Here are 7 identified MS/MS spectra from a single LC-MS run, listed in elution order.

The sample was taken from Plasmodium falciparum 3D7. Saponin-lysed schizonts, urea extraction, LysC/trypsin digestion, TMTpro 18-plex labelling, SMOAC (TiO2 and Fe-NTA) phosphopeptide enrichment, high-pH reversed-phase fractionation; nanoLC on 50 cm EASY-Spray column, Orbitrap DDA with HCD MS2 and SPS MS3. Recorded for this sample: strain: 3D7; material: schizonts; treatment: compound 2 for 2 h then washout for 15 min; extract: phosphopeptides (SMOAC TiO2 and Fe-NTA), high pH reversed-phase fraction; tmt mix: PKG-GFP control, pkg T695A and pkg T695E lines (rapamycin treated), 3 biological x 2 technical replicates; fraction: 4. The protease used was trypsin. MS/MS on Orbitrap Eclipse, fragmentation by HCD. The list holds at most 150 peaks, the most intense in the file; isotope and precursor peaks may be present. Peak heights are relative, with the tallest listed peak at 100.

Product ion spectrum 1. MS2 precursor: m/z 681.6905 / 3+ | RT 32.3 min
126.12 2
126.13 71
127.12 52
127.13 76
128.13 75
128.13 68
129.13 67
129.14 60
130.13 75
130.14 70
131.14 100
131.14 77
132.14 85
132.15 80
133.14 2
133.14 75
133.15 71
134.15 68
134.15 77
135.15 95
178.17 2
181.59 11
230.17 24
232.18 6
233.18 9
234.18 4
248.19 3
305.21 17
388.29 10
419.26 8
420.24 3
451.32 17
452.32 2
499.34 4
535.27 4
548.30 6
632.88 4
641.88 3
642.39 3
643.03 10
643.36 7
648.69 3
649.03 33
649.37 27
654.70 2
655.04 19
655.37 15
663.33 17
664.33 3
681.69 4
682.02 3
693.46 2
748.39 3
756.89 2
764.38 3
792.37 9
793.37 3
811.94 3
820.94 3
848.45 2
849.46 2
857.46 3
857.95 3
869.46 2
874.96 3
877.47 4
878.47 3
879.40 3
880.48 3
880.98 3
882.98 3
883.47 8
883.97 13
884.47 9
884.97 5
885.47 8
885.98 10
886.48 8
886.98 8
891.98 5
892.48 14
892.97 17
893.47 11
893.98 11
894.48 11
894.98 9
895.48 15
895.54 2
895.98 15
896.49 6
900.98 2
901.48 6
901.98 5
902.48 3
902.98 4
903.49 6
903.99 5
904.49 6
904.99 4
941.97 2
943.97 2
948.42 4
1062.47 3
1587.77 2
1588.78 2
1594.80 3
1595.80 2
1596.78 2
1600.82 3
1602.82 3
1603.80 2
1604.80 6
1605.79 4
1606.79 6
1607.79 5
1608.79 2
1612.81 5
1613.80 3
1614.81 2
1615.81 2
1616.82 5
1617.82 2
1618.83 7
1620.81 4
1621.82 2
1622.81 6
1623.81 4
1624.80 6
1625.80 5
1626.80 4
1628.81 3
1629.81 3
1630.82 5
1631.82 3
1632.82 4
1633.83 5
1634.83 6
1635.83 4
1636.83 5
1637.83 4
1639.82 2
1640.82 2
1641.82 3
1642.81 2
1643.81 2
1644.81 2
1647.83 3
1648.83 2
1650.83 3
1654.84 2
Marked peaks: 451.32 -> y1, 499.34 -> y3^2+, 748.39 -> y7^2+, 1624.80 -> y8, 419.26 -> b1, 548.30 -> b2, 663.33 -> b3, 792.37 -> b4, 879.40 -> b5, 641.88 -> y6-H3PO4^2+, 1606.79 -> y8-H2O, 948.42 -> b6-H3PO4, 1062.47 -> b7-H3PO4, 764.38 -> a4, 649.03 -> precursor-H3PO4^3+, 681.69 -> precursor^3+, 305.21 -> intact tag, 126.12 -> reporter, 126.13 -> reporter, 127.12 -> reporter, 127.13 -> reporter, 128.13 -> reporter, 128.13 -> reporter, 129.13 -> reporter, 129.14 -> reporter, 130.13 -> reporter, 130.14 -> reporter, 131.14 -> reporter, 131.14 -> reporter, 132.14 -> reporter, 132.15 -> reporter, 133.14 -> reporter, 133.14 -> reporter, 133.15 -> reporter, 134.15 -> reporter, 134.15 -> reporter, 135.15 -> reporter, 452.32 -> y1 isotope, 642.39 -> y6-H3PO4^2+ isotope, 649.37 -> precursor-H3PO4^3+ isotope, 664.33 -> b3 isotope, 682.02 -> precursor^3+ isotope, 793.37 -> b4 isotope, 1607.79 -> y8-H2O isotope, 1608.79 -> y8-H2O 2nd isotope, 1625.80 -> y8 isotope, 1626.80 -> y8 2nd isotope
Putative IDs:
* [+304.2071]-NEDESS[+79.9663]NK[+304.2071]K[+304.2071] [0.90]
* [+304.2071]-NEDES[+79.9663]SNK[+304.2071]K[+304.2071] [0.10]
Precursor mass error: -0.3 ppm
Bonds covered: 7 of 8
Organism: Plasmodium falciparum

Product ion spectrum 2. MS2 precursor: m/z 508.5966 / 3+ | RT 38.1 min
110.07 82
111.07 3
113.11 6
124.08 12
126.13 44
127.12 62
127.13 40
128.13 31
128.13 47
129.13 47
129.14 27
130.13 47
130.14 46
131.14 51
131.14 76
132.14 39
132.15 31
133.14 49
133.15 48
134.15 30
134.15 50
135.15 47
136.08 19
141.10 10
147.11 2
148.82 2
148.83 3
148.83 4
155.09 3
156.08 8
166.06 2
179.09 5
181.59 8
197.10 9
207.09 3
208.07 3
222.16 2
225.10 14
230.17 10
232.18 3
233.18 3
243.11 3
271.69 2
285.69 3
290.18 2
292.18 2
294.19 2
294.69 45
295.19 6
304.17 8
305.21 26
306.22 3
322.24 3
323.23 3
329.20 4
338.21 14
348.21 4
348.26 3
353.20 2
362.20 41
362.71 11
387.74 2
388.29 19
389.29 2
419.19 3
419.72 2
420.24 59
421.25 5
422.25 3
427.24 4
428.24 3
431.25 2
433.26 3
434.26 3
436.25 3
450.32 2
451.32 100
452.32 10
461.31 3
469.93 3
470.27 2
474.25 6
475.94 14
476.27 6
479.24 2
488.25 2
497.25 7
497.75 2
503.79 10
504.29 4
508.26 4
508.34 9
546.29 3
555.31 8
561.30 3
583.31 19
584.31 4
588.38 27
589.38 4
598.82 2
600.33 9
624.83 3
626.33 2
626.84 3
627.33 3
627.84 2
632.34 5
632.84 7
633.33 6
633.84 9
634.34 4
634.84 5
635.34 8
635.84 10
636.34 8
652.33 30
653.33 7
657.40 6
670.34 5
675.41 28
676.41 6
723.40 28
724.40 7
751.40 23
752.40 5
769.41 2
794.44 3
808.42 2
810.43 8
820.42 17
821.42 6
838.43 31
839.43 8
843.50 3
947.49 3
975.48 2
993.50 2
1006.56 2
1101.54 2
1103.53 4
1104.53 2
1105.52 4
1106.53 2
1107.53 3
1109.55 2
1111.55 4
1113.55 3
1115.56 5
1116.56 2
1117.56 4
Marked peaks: 451.32 -> y1, 588.38 -> y2, 294.69 -> y2^2+, 675.41 -> y3, 338.21 -> y3^2+, 387.74 -> y4^2+, 420.24 -> b1, 583.31 -> b2, 657.40 -> y3-H2O, 329.20 -> y3-H2O^2+, 843.50 -> y5-H3PO4, 422.25 -> y5-H3PO4^2+, 1006.56 -> y6-H3PO4, 503.79 -> y6-H3PO4^2+, 652.33 -> b3-H3PO4, 751.40 -> b4-H3PO4, 838.43 -> b5-H3PO4, 975.48 -> b6-H3PO4, 488.25 -> b6-H3PO4^2+, 555.31 -> a2, 475.94 -> precursor-H3PO4^3+, 197.10 -> int. SH-CO, 207.09 -> int. SH-H2O, 225.10 -> int. SH, 110.07 -> immonium H, 136.08 -> immonium Y, 305.21 -> intact tag, 126.13 -> reporter, 127.12 -> reporter, 127.13 -> reporter, 128.13 -> reporter, 128.13 -> reporter, 129.13 -> reporter, 129.14 -> reporter, 130.13 -> reporter, 130.14 -> reporter, 131.14 -> reporter, 131.14 -> reporter, 132.14 -> reporter, 132.15 -> reporter, 133.14 -> reporter, 133.15 -> reporter, 134.15 -> reporter, 134.15 -> reporter, 135.15 -> reporter, 111.07 -> immonium H isotope, 295.19 -> y2^2+ isotope, 306.22 -> intact tag isotope, 421.25 -> b1 isotope, 452.32 -> y1 isotope, 476.27 -> precursor-H3PO4^3+ isotope, 504.29 -> y6-H3PO4^2+ isotope, 584.31 -> b2 isotope, 589.38 -> y2 isotope, 653.33 -> b3-H3PO4 isotope, 676.41 -> y3 isotope, 752.40 -> b4-H3PO4 isotope, 839.43 -> b5-H3PO4 isotope
Putative IDs:
* [+304.2071]-DYS[+79.9663]VSHK[+304.2071] [0.85]
* [+304.2071]-DYSVS[+79.9663]HK[+304.2071] [0.10]
Precursor mass error: +0.1 ppm
Bonds covered: 6 of 6
Organism: Plasmodium falciparum

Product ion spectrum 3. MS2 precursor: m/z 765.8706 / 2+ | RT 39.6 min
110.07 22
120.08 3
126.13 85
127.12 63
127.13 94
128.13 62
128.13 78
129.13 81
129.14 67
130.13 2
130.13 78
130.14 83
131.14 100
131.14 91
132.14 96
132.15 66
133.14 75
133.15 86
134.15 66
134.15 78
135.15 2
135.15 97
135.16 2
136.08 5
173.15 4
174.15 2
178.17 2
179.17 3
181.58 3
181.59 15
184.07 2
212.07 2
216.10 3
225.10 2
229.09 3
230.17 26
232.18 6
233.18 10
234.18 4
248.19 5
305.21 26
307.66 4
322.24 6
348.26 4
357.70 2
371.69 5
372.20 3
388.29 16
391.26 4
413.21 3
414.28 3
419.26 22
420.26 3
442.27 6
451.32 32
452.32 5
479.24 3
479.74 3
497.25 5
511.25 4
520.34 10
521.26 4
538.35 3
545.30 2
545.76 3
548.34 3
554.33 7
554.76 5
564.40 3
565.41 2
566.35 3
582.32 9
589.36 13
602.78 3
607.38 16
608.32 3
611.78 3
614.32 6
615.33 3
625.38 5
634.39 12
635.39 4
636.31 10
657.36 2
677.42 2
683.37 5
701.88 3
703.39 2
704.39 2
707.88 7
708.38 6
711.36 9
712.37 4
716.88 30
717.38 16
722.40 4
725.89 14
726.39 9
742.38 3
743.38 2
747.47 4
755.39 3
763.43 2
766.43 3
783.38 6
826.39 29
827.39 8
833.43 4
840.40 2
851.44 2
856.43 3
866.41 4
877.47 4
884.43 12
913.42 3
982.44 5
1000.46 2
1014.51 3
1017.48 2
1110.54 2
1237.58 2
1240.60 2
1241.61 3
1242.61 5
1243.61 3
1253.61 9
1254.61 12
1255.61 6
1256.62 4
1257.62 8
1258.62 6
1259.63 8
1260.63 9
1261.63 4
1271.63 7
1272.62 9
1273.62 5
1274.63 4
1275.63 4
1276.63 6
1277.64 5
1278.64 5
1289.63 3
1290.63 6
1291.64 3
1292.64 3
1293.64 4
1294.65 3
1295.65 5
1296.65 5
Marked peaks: 451.32 -> y1, 419.26 -> b1, 582.32 -> b2, 711.36 -> b3, 826.39 -> b4, 913.42 -> b5, 520.34 -> y2-H3PO4, 607.38 -> y3-H3PO4, 722.40 -> y4-H3PO4, 851.44 -> y5-H3PO4, 1014.51 -> y6-H3PO4, 982.44 -> b6-H3PO4, 391.26 -> a1, 554.33 -> a2, 683.37 -> a3, 716.88 -> precursor-H3PO4^2+, 136.08 -> immonium Y, 305.21 -> intact tag, 126.13 -> reporter, 127.12 -> reporter, 127.13 -> reporter, 128.13 -> reporter, 128.13 -> reporter, 129.13 -> reporter, 129.14 -> reporter, 130.13 -> reporter, 130.13 -> reporter, 130.14 -> reporter, 131.14 -> reporter, 131.14 -> reporter, 132.14 -> reporter, 132.15 -> reporter, 133.14 -> reporter, 133.15 -> reporter, 134.15 -> reporter, 134.15 -> reporter, 135.15 -> reporter, 135.15 -> reporter, 135.16 -> reporter, 420.26 -> b1 isotope, 452.32 -> y1 isotope, 712.37 -> b3 isotope, 717.38 -> precursor-H3PO4^2+ isotope, 827.39 -> b4 isotope
Putative IDs:
* [+304.2071]-NYEDSS[+79.9663]K[+304.2071] [0.90]
* [+304.2071]-NYEDS[+79.9663]SK[+304.2071] [0.05]
Precursor mass error: +0.4 ppm
Bonds covered: 6 of 6
Organism: Plasmodium falciparum

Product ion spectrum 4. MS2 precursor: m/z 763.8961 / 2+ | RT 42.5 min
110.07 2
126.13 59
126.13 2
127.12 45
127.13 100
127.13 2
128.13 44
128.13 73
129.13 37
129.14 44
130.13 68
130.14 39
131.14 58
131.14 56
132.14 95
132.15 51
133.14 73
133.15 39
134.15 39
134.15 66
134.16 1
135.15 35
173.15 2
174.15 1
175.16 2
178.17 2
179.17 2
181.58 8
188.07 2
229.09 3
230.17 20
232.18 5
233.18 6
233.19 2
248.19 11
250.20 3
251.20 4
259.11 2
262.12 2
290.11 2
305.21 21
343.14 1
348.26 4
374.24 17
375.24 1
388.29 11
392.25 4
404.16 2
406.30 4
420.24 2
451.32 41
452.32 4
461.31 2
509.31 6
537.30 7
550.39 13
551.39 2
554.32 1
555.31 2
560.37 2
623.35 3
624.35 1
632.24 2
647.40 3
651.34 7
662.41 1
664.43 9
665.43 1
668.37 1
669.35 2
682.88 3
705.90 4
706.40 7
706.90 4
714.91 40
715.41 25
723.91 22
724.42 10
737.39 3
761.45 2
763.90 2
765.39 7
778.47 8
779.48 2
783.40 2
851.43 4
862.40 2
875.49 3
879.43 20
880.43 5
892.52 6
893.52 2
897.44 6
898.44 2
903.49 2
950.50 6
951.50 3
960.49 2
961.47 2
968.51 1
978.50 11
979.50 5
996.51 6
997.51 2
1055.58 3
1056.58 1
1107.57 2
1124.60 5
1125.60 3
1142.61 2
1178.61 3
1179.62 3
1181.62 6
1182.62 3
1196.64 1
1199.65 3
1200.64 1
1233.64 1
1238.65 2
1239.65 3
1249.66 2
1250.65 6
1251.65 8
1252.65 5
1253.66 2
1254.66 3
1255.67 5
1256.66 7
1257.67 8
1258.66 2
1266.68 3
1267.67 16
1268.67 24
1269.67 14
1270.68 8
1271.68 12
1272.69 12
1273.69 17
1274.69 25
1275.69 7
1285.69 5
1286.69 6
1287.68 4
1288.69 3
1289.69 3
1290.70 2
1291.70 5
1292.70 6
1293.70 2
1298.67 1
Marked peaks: 451.32 -> y1, 550.39 -> y2, 664.43 -> y3, 778.47 -> y4, 892.52 -> y5, 1055.58 -> y6, 647.40 -> y3-NH3, 761.45 -> y4-NH3, 875.49 -> y5-NH3, 537.30 -> b2-H3PO4, 651.34 -> b3-H3PO4, 879.43 -> b5-H3PO4, 978.50 -> b6-H3PO4, 714.91 -> precursor-H3PO4^2+, 763.90 -> precursor^2+, 343.14 -> int. NNN, 305.21 -> intact tag, 126.13 -> reporter, 126.13 -> reporter, 127.12 -> reporter, 127.13 -> reporter, 127.13 -> reporter, 128.13 -> reporter, 128.13 -> reporter, 129.13 -> reporter, 129.14 -> reporter, 130.13 -> reporter, 130.14 -> reporter, 131.14 -> reporter, 131.14 -> reporter, 132.14 -> reporter, 132.15 -> reporter, 133.14 -> reporter, 133.15 -> reporter, 134.15 -> reporter, 134.15 -> reporter, 134.16 -> reporter, 135.15 -> reporter, 452.32 -> y1 isotope, 551.39 -> y2 isotope, 665.43 -> y3 isotope, 715.41 -> precursor-H3PO4^2+ isotope, 779.48 -> y4 isotope, 880.43 -> b5-H3PO4 isotope, 893.52 -> y5 isotope, 979.50 -> b6-H3PO4 isotope, 1056.58 -> y6 isotope
Putative IDs:
* [+304.2071]-S[+79.9663]YNNNVK[+304.2071] [0.99]
Precursor mass error: -0.7 ppm
Bonds covered: 6 of 6
Organism: Plasmodium falciparum

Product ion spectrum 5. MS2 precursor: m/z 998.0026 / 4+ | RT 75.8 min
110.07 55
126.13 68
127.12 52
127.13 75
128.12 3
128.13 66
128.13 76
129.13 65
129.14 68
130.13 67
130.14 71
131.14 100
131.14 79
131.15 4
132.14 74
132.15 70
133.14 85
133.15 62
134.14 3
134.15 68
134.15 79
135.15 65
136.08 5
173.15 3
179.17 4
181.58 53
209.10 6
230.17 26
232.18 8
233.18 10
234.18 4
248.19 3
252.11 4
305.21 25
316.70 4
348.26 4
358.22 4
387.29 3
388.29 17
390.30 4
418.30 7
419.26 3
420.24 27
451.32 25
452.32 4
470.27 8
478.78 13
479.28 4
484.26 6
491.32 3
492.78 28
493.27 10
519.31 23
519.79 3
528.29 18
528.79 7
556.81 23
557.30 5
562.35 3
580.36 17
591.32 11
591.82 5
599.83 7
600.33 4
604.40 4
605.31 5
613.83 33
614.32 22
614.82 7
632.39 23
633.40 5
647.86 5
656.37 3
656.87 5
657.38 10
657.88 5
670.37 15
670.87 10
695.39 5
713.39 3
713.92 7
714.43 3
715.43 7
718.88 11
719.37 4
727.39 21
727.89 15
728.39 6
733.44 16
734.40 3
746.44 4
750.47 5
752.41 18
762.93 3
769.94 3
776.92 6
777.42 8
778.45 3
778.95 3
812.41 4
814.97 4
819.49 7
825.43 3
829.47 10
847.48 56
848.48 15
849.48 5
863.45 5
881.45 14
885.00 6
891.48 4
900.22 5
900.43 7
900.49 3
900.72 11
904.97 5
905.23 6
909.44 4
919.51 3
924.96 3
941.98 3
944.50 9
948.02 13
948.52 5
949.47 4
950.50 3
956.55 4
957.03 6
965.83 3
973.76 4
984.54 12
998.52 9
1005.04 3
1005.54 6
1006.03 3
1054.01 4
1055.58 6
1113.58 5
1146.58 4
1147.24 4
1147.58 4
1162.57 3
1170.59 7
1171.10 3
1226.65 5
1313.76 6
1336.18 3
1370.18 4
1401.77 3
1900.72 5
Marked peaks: 451.32 -> y1, 580.36 -> y2, 695.39 -> y3, 752.41 -> y4, 881.45 -> y5, 1313.76 -> y6, 657.38 -> y6^2+, 713.92 -> y7^2+, 778.45 -> y8^2+, 885.00 -> y10^2+, 420.24 -> b1, 519.31 -> b2, 632.39 -> b3, 733.44 -> b4, 847.48 -> b5, 984.54 -> b6, 492.78 -> b6^2+, 1055.58 -> b7, 528.29 -> b7^2+, 556.81 -> b8^2+, 1226.65 -> b9, 613.83 -> b9^2+, 670.37 -> b10^2+, 727.39 -> b11^2+, 776.92 -> b12^2+, 941.98 -> b15^2+, 562.35 -> y2-H2O, 734.40 -> y4-H2O, 863.45 -> y5-H2O, 919.51 -> y11-H3PO4^2+, 948.02 -> y12-H3PO4^2+, 1005.04 -> y13-H3PO4^2+, 715.43 -> b4-H2O, 829.47 -> b5-H2O, 484.26 -> b6-NH3^2+, 519.79 -> b7-NH3^2+, 605.31 -> b9-NH3^2+, 718.88 -> b11-NH3^2+, 825.43 -> b13-NH3^2+, 491.32 -> a2, 604.40 -> a3, 819.49 -> a5, 956.55 -> a6, 209.10 -> int. HA, 252.11 -> int. NH, 110.07 -> immonium H, 305.21 -> intact tag, 126.13 -> reporter, 127.12 -> reporter, 127.13 -> reporter, 128.12 -> reporter, 128.13 -> reporter, 128.13 -> reporter, 129.13 -> reporter, 129.14 -> reporter, 130.13 -> reporter, 130.14 -> reporter, 131.14 -> reporter, 131.14 -> reporter, 131.15 -> reporter, 132.14 -> reporter, 132.15 -> reporter, 133.14 -> reporter, 133.15 -> reporter, 134.14 -> reporter, 134.15 -> reporter, 134.15 -> reporter, 135.15 -> reporter, 452.32 -> y1 isotope, 493.27 -> b6^2+ isotope, 528.79 -> b7^2+ isotope, 557.30 -> b8^2+ isotope, 614.32 -> b9^2+ isotope, 614.82 -> b9^2+ 2nd isotope, 633.40 -> b3 isotope, 657.88 -> y6^2+ isotope, 670.87 -> b10^2+ isotope, 714.43 -> y7^2+ isotope, 719.37 -> b11-NH3^2+ isotope, 727.89 -> b11^2+ isotope, 728.39 -> b11^2+ 2nd isotope, 777.42 -> b12^2+ isotope, 778.95 -> y8^2+ isotope, 948.52 -> y12-H3PO4^2+ isotope, 1005.54 -> y13-H3PO4^2+ isotope, 1006.03 -> y13-H3PO4^2+ 2nd isotope
Putative IDs:
* [+304.2071]-DVITNHAGNINVNSENGS[+79.9663]NVEIK[+304.2071]EGDEK[+304.2071] [0.95]
Precursor mass error: -4.6 ppm
Bonds covered: 22 of 27
Organism: Plasmodium falciparum

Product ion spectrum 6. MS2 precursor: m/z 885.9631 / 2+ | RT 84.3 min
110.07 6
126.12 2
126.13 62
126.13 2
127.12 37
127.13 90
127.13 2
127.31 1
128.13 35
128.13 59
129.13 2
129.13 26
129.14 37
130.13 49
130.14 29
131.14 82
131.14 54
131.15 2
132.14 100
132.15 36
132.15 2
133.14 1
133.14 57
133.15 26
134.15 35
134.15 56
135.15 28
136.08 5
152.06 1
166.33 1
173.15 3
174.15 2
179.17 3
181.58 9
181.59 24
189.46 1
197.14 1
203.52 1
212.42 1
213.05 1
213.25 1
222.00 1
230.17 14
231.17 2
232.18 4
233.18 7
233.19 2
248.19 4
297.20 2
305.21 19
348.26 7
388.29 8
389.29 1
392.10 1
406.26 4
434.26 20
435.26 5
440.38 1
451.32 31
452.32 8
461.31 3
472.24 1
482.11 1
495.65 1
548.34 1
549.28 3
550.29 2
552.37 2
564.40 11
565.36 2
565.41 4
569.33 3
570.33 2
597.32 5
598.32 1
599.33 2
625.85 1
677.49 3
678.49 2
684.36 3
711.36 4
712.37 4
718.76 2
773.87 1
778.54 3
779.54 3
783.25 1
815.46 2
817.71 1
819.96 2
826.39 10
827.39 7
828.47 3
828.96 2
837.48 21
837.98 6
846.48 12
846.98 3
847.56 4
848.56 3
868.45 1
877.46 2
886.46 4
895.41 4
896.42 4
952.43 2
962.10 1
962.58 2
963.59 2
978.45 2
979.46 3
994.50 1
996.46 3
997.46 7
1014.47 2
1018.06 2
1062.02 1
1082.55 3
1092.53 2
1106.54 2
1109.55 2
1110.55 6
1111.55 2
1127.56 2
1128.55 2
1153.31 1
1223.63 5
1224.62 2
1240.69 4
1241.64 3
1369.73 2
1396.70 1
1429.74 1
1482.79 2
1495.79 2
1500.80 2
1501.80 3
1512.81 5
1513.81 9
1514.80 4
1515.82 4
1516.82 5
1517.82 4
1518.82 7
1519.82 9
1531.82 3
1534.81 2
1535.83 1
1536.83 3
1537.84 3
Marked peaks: 451.32 -> y1, 564.40 -> y2, 677.49 -> y3, 778.54 -> y4, 434.26 -> b1, 597.32 -> b2, 711.36 -> b3, 826.39 -> b4, 847.56 -> y5-H3PO4, 962.58 -> y6-H3PO4, 895.41 -> b5-H3PO4, 996.46 -> b6-H3PO4, 1109.55 -> b7-H3PO4, 406.26 -> a1, 569.33 -> a2, 136.08 -> immonium Y, 305.21 -> intact tag, 126.12 -> reporter, 126.13 -> reporter, 126.13 -> reporter, 127.12 -> reporter, 127.13 -> reporter, 127.13 -> reporter, 128.13 -> reporter, 128.13 -> reporter, 129.13 -> reporter, 129.13 -> reporter, 129.14 -> reporter, 130.13 -> reporter, 130.14 -> reporter, 131.14 -> reporter, 131.14 -> reporter, 131.15 -> reporter, 132.14 -> reporter, 132.15 -> reporter, 132.15 -> reporter, 133.14 -> reporter, 133.14 -> reporter, 133.15 -> reporter, 134.15 -> reporter, 134.15 -> reporter, 135.15 -> reporter, 435.26 -> b1 isotope, 452.32 -> y1 isotope, 565.41 -> y2 isotope, 570.33 -> a2 isotope, 598.32 -> b2 isotope, 678.49 -> y3 isotope, 779.54 -> y4 isotope, 827.39 -> b4 isotope, 848.56 -> y5-H3PO4 isotope, 896.42 -> b5-H3PO4 isotope, 963.59 -> y6-H3PO4 isotope
Putative IDs:
* [+304.2071]-EYNDS[+79.9663]TLLK[+304.2071] [0.98]
Precursor mass error: +1.1 ppm
Bonds covered: 8 of 8
Organism: Plasmodium falciparum

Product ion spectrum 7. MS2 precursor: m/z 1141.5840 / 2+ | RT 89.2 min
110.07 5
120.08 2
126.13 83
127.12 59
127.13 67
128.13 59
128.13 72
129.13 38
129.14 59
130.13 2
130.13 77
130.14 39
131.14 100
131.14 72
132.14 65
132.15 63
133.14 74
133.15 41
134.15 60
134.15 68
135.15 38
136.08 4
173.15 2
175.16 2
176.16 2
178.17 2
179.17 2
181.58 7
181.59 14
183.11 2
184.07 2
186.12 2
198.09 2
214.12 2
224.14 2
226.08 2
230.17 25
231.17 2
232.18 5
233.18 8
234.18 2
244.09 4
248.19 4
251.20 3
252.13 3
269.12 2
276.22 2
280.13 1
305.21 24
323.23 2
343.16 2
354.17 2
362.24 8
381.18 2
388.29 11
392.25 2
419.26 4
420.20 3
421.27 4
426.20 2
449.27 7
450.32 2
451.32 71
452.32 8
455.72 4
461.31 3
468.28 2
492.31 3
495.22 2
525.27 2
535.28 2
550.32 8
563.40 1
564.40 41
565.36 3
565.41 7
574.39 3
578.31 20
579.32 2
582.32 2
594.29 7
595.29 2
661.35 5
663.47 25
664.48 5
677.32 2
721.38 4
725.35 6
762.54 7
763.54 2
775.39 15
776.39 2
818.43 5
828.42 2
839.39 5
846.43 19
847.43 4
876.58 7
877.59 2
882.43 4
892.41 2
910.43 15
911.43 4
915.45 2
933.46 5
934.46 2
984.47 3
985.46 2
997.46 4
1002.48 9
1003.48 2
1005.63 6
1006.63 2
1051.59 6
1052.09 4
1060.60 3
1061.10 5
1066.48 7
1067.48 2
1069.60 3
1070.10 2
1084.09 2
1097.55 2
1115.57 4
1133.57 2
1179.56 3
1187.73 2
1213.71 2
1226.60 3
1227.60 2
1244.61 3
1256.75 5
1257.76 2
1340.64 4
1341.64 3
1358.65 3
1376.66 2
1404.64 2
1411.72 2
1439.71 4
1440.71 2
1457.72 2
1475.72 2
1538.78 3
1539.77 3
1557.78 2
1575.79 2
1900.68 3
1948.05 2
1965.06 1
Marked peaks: 451.32 -> y1, 564.40 -> y2, 663.47 -> y3, 762.54 -> y4, 876.58 -> y5, 1005.63 -> y6, 362.24 -> b1, 449.27 -> b2, 578.31 -> b3, 725.35 -> b4, 839.39 -> b5, 910.43 -> b6, 997.46 -> b7, 1187.73 -> y8-H3PO4, 661.35 -> b4-CH4SO, 775.39 -> b5-CH4SO, 846.43 -> b6-CH4SO, 892.41 -> b6-H2O, 933.46 -> b7-CH4SO, 1066.48 -> b8-H3PO4, 1179.56 -> b9-H3PO4, 421.27 -> a2, 550.32 -> a3, 882.43 -> a6, 186.12 -> int. NV-CO, 214.12 -> int. NV, 226.08 -> int. EN-H2O, 244.09 -> int. EN, 343.16 -> int. ENV, 305.21 -> intact tag, 126.13 -> reporter, 127.12 -> reporter, 127.13 -> reporter, 128.13 -> reporter, 128.13 -> reporter, 129.13 -> reporter, 129.14 -> reporter, 130.13 -> reporter, 130.13 -> reporter, 130.14 -> reporter, 131.14 -> reporter, 131.14 -> reporter, 132.14 -> reporter, 132.15 -> reporter, 133.14 -> reporter, 133.15 -> reporter, 134.15 -> reporter, 134.15 -> reporter, 135.15 -> reporter, 452.32 -> y1 isotope, 565.41 -> y2 isotope, 579.32 -> b3 isotope, 664.48 -> y3 isotope, 763.54 -> y4 isotope, 776.39 -> b5-CH4SO isotope, 847.43 -> b6-CH4SO isotope, 877.59 -> y5 isotope, 911.43 -> b6 isotope, 934.46 -> b7-CH4SO isotope, 1006.63 -> y6 isotope, 1067.48 -> b8-H3PO4 isotope
Putative IDs:
* [+304.2071]-GSEM[+15.9949]NASS[+79.9663]IENVVIK[+304.2071] [0.98]
Precursor mass error: +0.5 ppm
Bonds covered: 13 of 14
Organism: Plasmodium falciparum